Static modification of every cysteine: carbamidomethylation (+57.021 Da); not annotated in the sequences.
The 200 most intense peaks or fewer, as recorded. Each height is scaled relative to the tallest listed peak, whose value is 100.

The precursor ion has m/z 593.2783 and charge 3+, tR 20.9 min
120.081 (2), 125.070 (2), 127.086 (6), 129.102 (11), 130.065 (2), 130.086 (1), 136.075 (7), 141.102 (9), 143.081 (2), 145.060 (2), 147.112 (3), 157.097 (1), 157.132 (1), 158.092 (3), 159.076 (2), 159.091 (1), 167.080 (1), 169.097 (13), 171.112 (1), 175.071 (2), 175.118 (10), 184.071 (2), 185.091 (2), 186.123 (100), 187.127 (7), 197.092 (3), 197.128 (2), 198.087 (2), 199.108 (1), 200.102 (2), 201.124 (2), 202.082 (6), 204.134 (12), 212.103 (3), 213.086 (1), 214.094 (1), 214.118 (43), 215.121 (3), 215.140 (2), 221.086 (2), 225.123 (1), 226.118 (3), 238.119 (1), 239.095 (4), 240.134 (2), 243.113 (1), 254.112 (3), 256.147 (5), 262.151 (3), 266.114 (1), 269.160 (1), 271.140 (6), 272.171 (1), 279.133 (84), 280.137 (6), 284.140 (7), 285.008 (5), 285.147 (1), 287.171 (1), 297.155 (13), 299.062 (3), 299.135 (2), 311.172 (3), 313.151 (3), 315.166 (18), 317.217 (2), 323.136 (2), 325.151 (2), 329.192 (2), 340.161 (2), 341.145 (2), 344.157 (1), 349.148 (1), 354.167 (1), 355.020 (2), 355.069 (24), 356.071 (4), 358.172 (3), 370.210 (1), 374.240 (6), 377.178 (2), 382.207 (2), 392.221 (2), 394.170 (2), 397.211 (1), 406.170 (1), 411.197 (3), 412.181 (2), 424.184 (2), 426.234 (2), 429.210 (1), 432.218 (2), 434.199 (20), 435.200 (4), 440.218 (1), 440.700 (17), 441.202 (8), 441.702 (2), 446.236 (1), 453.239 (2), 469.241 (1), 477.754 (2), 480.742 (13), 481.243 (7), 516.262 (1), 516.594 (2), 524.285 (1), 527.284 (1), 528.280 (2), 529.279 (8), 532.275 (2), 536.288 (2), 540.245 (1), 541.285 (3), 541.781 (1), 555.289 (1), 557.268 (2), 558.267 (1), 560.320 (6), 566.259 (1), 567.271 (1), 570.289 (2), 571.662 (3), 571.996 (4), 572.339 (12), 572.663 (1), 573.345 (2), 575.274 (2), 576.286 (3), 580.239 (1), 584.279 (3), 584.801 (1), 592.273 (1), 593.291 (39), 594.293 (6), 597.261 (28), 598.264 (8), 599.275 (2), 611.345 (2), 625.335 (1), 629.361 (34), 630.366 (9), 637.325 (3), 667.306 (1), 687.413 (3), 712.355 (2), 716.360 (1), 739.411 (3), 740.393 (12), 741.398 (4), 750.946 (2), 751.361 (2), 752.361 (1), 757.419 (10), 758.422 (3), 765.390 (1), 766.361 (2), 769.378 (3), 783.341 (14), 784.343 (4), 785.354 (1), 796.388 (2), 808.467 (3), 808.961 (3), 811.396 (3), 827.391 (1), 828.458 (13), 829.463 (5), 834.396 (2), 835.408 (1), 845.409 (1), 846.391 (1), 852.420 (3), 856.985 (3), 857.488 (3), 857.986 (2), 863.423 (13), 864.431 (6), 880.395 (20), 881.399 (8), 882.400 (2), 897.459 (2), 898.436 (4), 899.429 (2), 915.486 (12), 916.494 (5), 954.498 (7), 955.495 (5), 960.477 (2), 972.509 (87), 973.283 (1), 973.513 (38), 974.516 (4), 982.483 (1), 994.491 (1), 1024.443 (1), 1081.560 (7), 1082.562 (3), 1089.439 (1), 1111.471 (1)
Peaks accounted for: 175.12 -> y1; 377.18 -> y3; 434.20 -> y4; 597.26 -> y5; 299.14 -> y5²⁺; 783.34 -> y6; 880.40 -> y7; 440.70 -> y7²⁺; 1024.44 -> y9; 1111.47 -> y10; 796.39 -> y15²⁺; 315.17 -> b3; 570.29 -> b6; 811.40 -> b9; 898.44 -> b10; 158.09 -> y1-NH3; 580.24 -> y5-NH3; 297.16 -> b3-H2O; 159.08 -> a2; 287.17 -> a3; 136.08 -> imm(Y); 159.09 -> imm(W); 435.20 -> y4 iso1; 441.20 -> y7²⁺ iso1; 441.70 -> y7²⁺ iso2; 598.26 -> y5 iso1; 784.34 -> y6 iso1; 881.40 -> y7 iso1; 882.40 -> y7 iso2
Best candidate: (+27.99)-ASKPTGPSGSPWYGSDR (40%) / ASK(+27.99)PTGPSGSPWYGSDR (25%) / AS(+27.99)KPTGPSGSPWYGSDR (20%)
These differ only in where the modification sits.
Precursor neutral mass: 1776.813 Da

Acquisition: The biological material was derived from Arabidopsis thaliana. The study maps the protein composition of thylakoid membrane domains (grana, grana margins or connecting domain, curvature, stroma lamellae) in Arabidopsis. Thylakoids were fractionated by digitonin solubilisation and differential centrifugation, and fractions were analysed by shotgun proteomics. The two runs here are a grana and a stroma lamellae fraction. Conditions of this sample: strain: Col-0; genotype: wild type; material: thylakoid grana fraction. Proteolysis: trypsin. Spectra from Q Exactive, fragmentation method HCD.